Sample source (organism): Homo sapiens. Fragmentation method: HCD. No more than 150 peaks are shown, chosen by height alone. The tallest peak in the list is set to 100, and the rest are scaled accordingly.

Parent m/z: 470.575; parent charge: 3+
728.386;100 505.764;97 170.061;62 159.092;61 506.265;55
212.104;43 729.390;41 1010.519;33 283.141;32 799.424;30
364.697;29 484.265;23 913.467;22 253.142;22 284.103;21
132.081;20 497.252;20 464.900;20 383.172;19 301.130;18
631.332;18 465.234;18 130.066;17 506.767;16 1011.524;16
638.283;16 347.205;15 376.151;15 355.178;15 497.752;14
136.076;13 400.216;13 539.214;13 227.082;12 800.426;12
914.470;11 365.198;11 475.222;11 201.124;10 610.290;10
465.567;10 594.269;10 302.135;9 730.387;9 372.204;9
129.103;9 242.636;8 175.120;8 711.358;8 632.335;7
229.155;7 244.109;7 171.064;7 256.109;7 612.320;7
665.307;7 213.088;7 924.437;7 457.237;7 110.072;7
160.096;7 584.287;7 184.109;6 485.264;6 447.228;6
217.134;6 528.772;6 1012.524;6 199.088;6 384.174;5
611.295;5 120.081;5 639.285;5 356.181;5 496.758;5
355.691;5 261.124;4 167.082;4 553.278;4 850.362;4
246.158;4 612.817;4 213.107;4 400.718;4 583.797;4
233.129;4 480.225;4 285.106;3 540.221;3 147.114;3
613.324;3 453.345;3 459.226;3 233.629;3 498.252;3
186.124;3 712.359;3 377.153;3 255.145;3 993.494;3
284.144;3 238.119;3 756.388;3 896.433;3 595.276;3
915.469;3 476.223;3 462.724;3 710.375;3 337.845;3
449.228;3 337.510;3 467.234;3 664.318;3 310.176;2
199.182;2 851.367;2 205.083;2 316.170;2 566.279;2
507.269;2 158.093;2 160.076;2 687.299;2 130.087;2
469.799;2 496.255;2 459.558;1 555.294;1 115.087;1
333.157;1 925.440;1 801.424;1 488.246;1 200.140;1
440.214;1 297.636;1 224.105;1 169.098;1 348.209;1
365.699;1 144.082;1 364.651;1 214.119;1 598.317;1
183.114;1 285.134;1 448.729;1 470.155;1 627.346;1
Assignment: WGGVPNAPFHTAR
Certainty: 0.99
Competing matches: none found
Modified residues: none
Calculated mass: 1408.7000 Da
Share of listed intensity explained: 64%
Bonds covered: 12 of 12
Source protein: Tartrate-resistant acid phosphatase type 5 (ACP5, P13686)
Precursor neutral mass: 1408.703 Da
Order not fixed by the main ion series: none
Ions assigned:
- 110.072: H immonium
- 120.081: F immonium
- 158.093: y(1)-NH3
- 159.092: W immonium
- 160.096: W immonium isotope
- 169.098: int. AP
- 175.120: y(1)
- 184.109: int. PN-CO
- 212.104: int. PN
- 213.107: int. PN isotope
- 214.119: int. GGV
- 242.636: y(4)^2+
- 244.109: b(2)
- 246.158: y(2)
- 283.141: int. PNA
- 284.144: int. PNA isotope
- 285.134: int. FH
- 301.130: b(3)
- 316.170: y(5)^2+
- 347.205: y(3)
- 348.209: y(3) isotope
- 355.691: y(6)-H2O^2+
- 364.697: y(6)^2+
- 365.198: y(6)^2+ isotope
- 365.699: y(6)^2+ 2nd isotope
- 400.216: y(7)^2+
- 400.718: y(7)^2+ isotope
- 457.237: y(8)^2+
- 464.900: parent-NH3^3+
- 465.234: parent-NH3^3+ isotope
- 465.567: parent-NH3^3+ 2nd isotope
- 467.234: y(4)-NH3
- 484.265: y(4)
- 485.264: y(4) isotope
- 496.758: y(9)-H2O^2+
- 497.252: b(5)
- 498.252: b(5) isotope
- 505.764: y(9)^2+
- 506.265: y(9)^2+ isotope
- 506.767: y(9)^2+ 2nd isotope
- 507.269: y(9)^2+ 3rd isotope
- 555.294: y(10)^2+
- 594.269: b(6)-NH3
- 595.276: b(6)-NH3 isotope
- 612.320: y(12)^2+
- 612.817: y(12)^2+ isotope
- 631.332: y(5)
- 632.335: y(5) isotope
- 664.318: b(7)-H2O
- 665.307: b(7)-NH3
- 710.375: y(6)-H2O
- 711.358: y(6)-NH3
- 712.359: y(6)-NH3 isotope
- 728.386: y(6)
- 729.390: y(6) isotope
- 730.387: y(6) 2nd isotope
- 799.424: y(7)
- 800.426: y(7) isotope
- 801.424: y(7) 2nd isotope
- 896.433: y(8)-NH3
- 913.467: y(8)
- 914.470: y(8) isotope
- 915.469: y(8) 2nd isotope
- 993.494: y(9)-NH3
- 1010.519: y(9)
- 1011.524: y(9) isotope
- 1012.524: y(9) 2nd isotope